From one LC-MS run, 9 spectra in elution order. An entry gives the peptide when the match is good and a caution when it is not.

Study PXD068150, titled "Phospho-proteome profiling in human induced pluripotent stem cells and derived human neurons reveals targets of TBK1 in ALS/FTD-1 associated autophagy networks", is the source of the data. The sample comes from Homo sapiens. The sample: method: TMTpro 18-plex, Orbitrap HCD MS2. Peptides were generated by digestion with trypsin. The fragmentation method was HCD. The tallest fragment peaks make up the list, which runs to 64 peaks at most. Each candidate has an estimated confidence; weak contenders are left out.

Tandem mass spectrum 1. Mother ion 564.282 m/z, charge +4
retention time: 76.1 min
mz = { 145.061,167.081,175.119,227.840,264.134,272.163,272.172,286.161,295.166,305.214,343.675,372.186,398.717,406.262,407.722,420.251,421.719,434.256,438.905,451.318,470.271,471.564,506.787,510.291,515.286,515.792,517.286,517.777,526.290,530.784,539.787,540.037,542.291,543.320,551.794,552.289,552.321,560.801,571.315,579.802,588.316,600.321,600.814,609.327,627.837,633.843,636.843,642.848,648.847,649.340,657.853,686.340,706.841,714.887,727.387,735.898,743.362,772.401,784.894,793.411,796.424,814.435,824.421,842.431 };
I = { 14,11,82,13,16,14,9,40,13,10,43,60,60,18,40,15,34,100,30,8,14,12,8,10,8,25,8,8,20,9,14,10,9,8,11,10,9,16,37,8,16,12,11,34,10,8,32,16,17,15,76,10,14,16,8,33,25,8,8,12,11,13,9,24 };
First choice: (tmtpro)-EHN(deam)GVPPS(ph)PDRAPPSRR (confidence 0.90)
Fragment assignments: 175.12 is y1; 286.16 is b2^2; 305.21 is whole tag; 343.68 is b3^2; 372.19 is b4^2; 406.26 is a1; 420.25 is y7^2; 421.72 is b5^2; 434.26 is b1; 471.56 is y12^3; 517.29 is y9-H2O^2; 517.78 is y9-NH3^2; 526.29 is y9^2; 539.79 is precursor-H3PO4^4; 540.04 is precursor-H3PO4^4 iso1; 543.32 is a2; 560.80 is y10-H3PO4^2; 571.32 is b2; 609.33 is y11-H3PO4^2; 657.85 is y12-H3PO4^2; 686.34 is b3; 706.84 is y12^2; 735.90 is y14-H3PO4^2; 743.36 is b4; 784.89 is y14^2; 793.41 is y15-H3PO4^2; 814.44 is a5; 824.42 is b5-H2O; 842.43 is b5

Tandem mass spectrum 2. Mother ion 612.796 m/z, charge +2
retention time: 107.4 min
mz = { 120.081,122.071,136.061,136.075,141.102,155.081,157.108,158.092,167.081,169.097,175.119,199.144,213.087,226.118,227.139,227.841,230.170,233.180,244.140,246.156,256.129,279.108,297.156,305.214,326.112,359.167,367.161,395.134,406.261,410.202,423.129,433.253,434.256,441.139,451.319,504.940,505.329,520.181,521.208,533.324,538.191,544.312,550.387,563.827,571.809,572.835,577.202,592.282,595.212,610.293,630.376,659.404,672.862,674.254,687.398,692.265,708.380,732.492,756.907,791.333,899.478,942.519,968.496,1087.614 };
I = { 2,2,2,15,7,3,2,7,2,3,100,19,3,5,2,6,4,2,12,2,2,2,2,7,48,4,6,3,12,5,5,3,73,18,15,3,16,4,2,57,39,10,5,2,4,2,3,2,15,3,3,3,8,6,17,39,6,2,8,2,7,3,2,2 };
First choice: (tmtpro)-EVPGPDC(triox)R (confidence 0.90)
Fragment assignments: 155.08 is int PG; 157.11 is y1-H2O; 158.09 is y1-NH3; 175.12 is y1; 213.09 is int PD; 305.21 is whole tag; 326.11 is y2; 367.16 is int PGPD; 406.26 is a1; 423.13 is y3-H2O; 434.26 is b1; 441.14 is y3; 505.33 is a2; 520.18 is y4-H2O; 533.32 is b2; 538.19 is y4; 577.20 is y5-H2O; 595.21 is y5; 630.38 is b3; 659.40 is a4; 674.25 is y6-H2O; 687.40 is b4; 692.27 is y6; 791.33 is y7; 899.48 is b6

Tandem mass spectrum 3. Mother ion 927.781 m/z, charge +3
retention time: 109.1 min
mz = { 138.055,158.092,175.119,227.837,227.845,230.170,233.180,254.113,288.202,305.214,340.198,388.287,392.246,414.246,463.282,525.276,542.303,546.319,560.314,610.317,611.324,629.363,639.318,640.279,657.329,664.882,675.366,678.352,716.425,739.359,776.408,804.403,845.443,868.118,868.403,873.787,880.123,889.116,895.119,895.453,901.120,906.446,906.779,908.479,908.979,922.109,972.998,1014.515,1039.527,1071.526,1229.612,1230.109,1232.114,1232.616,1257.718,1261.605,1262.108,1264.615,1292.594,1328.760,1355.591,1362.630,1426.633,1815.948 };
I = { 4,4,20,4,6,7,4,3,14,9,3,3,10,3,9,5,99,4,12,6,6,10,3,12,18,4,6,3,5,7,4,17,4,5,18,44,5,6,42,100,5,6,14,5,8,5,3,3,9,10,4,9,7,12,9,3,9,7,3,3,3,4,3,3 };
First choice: (tmtpro)-SAM(ox)EEPSSSEAPAK(tmtpro)N(deam)GAGS(ph)LR (confidence 0.90)
Fragment assignments: 158.09 is y1-NH3; 175.12 is y1; 288.20 is y2; 305.21 is whole tag; 392.25 is b1; 414.25 is y4-H3PO4; 463.28 is b2; 542.30 is y6-H3PO4; 546.32 is b3-CH4SO; 610.32 is b3; 629.36 is y10-H3PO4^2; 640.28 is y6; 657.33 is y7-H3PO4; 664.88 is y11-H3PO4^2; 675.37 is b4-CH4SO; 678.35 is y10^2; 716.43 is int PAK(tmtpro)N(deam); 739.36 is b4; 804.40 is b5-CH4SO; 868.40 is b5; 895.12 is precursor-H3PO4^3; 895.45 is precursor-H3PO4^3 iso1; 906.45 is precursor-CH4SO^3; 906.78 is precursor-CH4SO^3 iso1; 908.48 is y16-H3PO4^2; 908.98 is y16-H3PO4^2 iso1; 922.11 is precursor-NH3^3; 973.00 is y17-H3PO4^2; 1071.53 is b15^2; 1257.72 is y10-H3PO4; 1328.76 is y11-H3PO4; 1355.59 is b10; 1362.63 is b11-CH4SO; 1426.63 is b11; 1815.95 is y16-H3PO4

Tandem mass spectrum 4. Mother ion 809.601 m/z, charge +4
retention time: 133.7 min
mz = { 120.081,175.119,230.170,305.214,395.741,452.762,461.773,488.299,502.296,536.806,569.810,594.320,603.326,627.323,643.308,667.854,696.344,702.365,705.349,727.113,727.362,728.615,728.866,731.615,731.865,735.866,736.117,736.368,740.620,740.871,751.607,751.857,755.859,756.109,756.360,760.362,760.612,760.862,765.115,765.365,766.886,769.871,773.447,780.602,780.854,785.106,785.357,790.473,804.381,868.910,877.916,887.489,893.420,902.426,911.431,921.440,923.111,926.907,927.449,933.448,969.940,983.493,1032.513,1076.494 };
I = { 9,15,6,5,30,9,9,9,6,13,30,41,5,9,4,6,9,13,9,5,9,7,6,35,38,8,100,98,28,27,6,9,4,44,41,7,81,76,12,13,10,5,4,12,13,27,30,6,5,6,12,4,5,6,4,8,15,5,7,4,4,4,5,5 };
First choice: (tmtpro)-LRTDNVS(ph)DFS(ph)ESS(ph)DSENSNK(tmtpro)R (confidence 0.45); else (tmtpro)-LRTDNVS(ph)DFS(ph)ES(ph)SDSENSNK(tmtpro)R (confidence 0.40); else (tmtpro)-LRTDNVS(ph)DFSES(ph)S(ph)DSENSNK(tmtpro)R (confidence 0.10)
The doubt is over which residue is modified.
Fragment assignments (first sequence): 120.08 is F immonium; 175.12 is y1; 305.21 is whole tag; 395.74 is b4^2; 452.76 is b5^2; 461.77 is y5^2; 502.30 is b6^2; 536.81 is b7-H3PO4^2; 569.81 is y7^2; 594.32 is b8-H3PO4^2; 627.32 is y8^2; 643.31 is b8^2; 667.85 is b9-H3PO4^2; 705.35 is y10-H3PO4^2; 769.87 is y11-H3PO4^2; 773.45 is b4-NH3; 785.11 is precursor-H3PO4^4; 785.36 is precursor-H3PO4^4 iso1; 790.47 is b4; 887.49 is b5-NH3; 926.91 is y13-H3PO4^2

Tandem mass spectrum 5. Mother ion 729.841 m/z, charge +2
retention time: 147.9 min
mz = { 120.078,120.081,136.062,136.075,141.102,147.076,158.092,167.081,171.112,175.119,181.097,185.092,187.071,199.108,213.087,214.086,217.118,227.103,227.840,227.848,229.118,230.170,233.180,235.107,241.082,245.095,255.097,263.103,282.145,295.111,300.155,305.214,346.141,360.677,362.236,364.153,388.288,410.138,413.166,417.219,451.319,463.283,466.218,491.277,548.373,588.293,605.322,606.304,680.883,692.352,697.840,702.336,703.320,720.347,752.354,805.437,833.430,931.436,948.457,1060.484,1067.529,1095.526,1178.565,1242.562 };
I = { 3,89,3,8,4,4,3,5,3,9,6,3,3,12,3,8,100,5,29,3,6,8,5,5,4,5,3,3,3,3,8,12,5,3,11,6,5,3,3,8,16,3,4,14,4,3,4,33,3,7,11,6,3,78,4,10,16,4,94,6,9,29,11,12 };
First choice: (tmtpro)-GEDNIDFM(ox)PT (confidence 0.99)
Fragment assignments: 120.08 is F immonium; 199.11 is y2-H2O; 217.12 is y2; 229.12 is int ID; 235.11 is int DF-CO; 245.10 is int M(ox)P; 263.10 is int DF; 295.11 is int FM(ox); 300.16 is y3-CH4SO; 305.21 is whole tag; 346.14 is y3-H2O; 362.24 is b1; 364.15 is y3; 410.14 is int DFM(ox); 463.28 is a2; 491.28 is b2; 588.29 is b3-H2O; 606.30 is b3; 692.35 is a4; 697.84 is precursor-CH4SO^2; 702.34 is b4-H2O; 703.32 is b4-NH3; 720.35 is b4; 805.44 is a5; 833.43 is b5; 931.44 is b6-NH3; 948.46 is b6; 1067.53 is a7; 1095.53 is b7; 1178.57 is b8-CH4SO; 1242.56 is b8

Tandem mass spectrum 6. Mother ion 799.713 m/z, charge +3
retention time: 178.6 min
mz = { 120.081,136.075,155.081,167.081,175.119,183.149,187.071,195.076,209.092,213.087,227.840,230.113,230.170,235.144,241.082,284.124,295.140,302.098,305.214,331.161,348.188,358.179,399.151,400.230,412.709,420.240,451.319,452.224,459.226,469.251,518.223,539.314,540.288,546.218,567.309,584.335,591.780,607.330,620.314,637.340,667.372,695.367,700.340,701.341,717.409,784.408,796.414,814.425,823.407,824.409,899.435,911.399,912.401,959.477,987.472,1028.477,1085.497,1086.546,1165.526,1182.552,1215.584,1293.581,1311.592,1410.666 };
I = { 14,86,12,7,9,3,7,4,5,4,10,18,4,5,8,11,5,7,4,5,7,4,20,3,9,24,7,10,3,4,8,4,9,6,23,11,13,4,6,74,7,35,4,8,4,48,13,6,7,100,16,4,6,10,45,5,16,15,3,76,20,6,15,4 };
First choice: (tmtpro)-DFQEYVEPGEDFPAS(-h2o)PQR (confidence 0.90)
Fragment assignments: 120.08 is F immonium; 136.08 is Y immonium; 155.08 is int PG; 167.08 is int S(-h2o)P; 175.12 is y1; 187.07 is int GE; 284.12 is int EPG; 295.14 is int S(-h2o)PQ; 302.10 is int GED; 305.21 is whole tag; 399.15 is int PGED; 400.23 is y3; 420.24 is b1; 452.22 is y4-NH3; 469.25 is y4; 539.31 is a2; 540.29 is y5; 546.22 is int PGEDF; 567.31 is b2; 591.78 is y11^2; 620.31 is y6-NH3; 637.34 is y6; 667.37 is a3; 695.37 is b3; 784.41 is y7; 796.41 is a4; 824.41 is b4; 899.44 is y8; 959.48 is a5; 987.47 is b5; 1028.48 is y9; 1085.50 is y10; 1086.55 is b6; 1165.53 is y11-NH3; 1182.55 is y11; 1215.58 is b7; 1293.58 is y12-H2O; 1311.59 is y12; 1410.67 is y13

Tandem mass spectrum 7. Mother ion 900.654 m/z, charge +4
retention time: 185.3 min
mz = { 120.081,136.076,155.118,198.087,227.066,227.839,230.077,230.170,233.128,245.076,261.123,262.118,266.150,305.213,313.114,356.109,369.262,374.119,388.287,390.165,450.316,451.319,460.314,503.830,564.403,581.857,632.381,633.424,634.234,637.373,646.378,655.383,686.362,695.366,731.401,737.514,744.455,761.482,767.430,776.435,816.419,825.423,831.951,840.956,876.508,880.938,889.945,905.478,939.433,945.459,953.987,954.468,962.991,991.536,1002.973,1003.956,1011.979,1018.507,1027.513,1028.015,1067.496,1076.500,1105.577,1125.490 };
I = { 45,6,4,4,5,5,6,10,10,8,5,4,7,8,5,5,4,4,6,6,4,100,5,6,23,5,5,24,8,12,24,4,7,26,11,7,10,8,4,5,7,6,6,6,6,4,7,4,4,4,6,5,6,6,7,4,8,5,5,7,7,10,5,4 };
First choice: (tmtpro)-K(tmtpro)LS(ph)SSS(ph)EPYEEDEFNDDQS(ph)IK(tmtpro) (confidence 0.50); else (tmtpro)-K(tmtpro)LS(ph)SS(ph)SEPYEEDEFNDDQS(ph)IK(tmtpro) (confidence 0.30); else (tmtpro)-K(tmtpro)LSS(ph)SS(ph)EPYEEDEFNDDQS(ph)IK(tmtpro) (confidence 0.05)
The doubt is over which residue is modified.
Fragment assignments (first sequence): 120.08 is F immonium; 136.08 is Y immonium; 227.07 is int ED-H2O; 230.08 is int ND; 233.13 is int PY-CO; 245.08 is int ED; 261.12 is int PY; 262.12 is int FN; 305.21 is whole tag; 356.11 is int EED-H2O; 369.26 is b1^2; 374.12 is int EED; 390.17 is int EPY; 451.32 is y1; 460.31 is b3-H3PO4^2; 503.83 is b4-H3PO4^2; 564.40 is y2; 633.42 is y3-H3PO4; 634.23 is int PYEED; 695.37 is b7-H3PO4^2; 731.40 is y3; 737.51 is b1; 761.48 is y4-H3PO4; 825.42 is b9-H3PO4^2; 876.51 is y5-H3PO4; 889.95 is b10-H3PO4^2; 954.47 is b11-H3PO4^2; 991.54 is y6-H3PO4; 1011.98 is b12-H3PO4^2; 1076.50 is b13-H3PO4^2; 1105.58 is y7-H3PO4; 1125.49 is b13^2

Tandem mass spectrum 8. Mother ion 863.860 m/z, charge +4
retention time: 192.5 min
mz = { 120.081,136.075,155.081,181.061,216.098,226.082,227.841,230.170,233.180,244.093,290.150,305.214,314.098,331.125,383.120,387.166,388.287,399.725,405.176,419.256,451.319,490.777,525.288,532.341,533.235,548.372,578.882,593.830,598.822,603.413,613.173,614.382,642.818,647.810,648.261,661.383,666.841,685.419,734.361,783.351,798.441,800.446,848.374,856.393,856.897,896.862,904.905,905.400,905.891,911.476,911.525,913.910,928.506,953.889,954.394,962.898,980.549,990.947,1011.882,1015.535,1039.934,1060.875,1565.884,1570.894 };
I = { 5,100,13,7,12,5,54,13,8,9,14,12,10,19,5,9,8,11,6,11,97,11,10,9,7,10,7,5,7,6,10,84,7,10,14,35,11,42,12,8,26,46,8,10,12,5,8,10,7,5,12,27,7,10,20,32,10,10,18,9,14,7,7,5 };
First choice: (tmtpro)-NLEHLS(ph)S(ph)FSS(ph)DEDDPGYSQDAYK(tmtpro) (confidence 0.50); else (tmtpro)-NLEHLS(ph)S(ph)FS(ph)SDEDDPGYSQDAYK(tmtpro) (confidence 0.45)
The doubt is over which residue is modified.
Fragment assignments (first sequence): 120.08 is F immonium; 136.08 is Y immonium; 155.08 is int PG; 216.10 is int SQ; 244.09 is int QD; 305.21 is whole tag; 331.13 is int SQD; 399.73 is b4^2; 405.18 is int PGYS; 419.26 is b1; 451.32 is y1; 490.78 is b6-H3PO4^2; 532.34 is b2; 533.24 is int PGYSQ; 614.38 is y2; 647.81 is b8-H3PO4^2; 648.26 is int PGYSQD; 661.38 is b3; 666.84 is y9^2; 685.42 is y3; 798.44 is b4; 800.45 is y4; 896.86 is b12-H3PO4^2; 911.48 is y5-NH3; 911.53 is b5; 928.51 is y5; 980.55 is b6-H3PO4; 1011.88 is b14-H3PO4^2; 1015.54 is y6; 1060.88 is b14^2

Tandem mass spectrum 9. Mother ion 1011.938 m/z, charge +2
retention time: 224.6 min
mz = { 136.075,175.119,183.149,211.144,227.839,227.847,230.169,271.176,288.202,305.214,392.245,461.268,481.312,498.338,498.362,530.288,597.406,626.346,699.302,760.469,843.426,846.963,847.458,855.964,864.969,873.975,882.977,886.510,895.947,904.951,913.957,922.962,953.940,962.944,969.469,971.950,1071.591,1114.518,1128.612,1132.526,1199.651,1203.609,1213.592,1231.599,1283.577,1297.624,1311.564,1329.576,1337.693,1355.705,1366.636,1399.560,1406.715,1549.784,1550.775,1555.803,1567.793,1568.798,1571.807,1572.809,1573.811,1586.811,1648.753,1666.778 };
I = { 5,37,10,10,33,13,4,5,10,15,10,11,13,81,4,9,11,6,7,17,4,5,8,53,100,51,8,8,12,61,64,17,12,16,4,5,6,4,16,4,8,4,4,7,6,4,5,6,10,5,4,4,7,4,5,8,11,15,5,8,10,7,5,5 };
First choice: (tmtpro)-SS(ph)S(ph)AGGQGS(ph)YVPLLR (confidence 0.95)
Fragment assignments: 136.08 is Y immonium; 175.12 is y1; 271.18 is y2-NH3; 288.20 is y2; 305.21 is whole tag; 392.25 is b1; 461.27 is b2-H3PO4; 481.31 is y4-NH3; 498.34 is y4; 597.41 is y5; 699.30 is b4-H3PO4; 760.47 is y6; 886.51 is y8-H3PO4; 962.94 is precursor-H3PO4^2; 1071.59 is y10-H3PO4; 1128.61 is y11-H3PO4; 1199.65 is y12-H3PO4; 1297.62 is y12; 1366.64 is y13-H3PO4